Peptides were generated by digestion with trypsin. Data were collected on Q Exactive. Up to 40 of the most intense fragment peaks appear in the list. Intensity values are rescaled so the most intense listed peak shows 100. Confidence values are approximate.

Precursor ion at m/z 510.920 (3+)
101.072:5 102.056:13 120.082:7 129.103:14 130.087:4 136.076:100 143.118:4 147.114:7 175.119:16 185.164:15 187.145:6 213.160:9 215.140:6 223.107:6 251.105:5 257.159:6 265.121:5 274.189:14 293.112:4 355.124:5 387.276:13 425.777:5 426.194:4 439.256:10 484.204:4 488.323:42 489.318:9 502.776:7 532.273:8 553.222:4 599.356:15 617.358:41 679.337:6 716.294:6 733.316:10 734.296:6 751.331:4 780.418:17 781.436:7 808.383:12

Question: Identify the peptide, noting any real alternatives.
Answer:
1) QKEDYSYETIVR, firm

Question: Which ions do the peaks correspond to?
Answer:
immonium Y	136.076
y4	488.323
y5	617.358
y6	780.418
y1	175.119
internal IV-CO	185.164
y5-H2O	599.356
y2	274.189
y3	387.276
immonium E	102.056
b6-H2O	733.316
internal IV	213.160
internal YS-CO	223.107
internal TI-CO	187.145
b6-NH3	734.296
b2	257.159
internal TI	215.140
internal YS	251.105
internal YE-CO	265.121
a1	101.072
b4-NH3	484.204
b6	751.331
internal YE	293.112

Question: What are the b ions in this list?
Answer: b2 and b6.

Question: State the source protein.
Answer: Spore coat protein B (cotB, P07789), residues 359 to 370.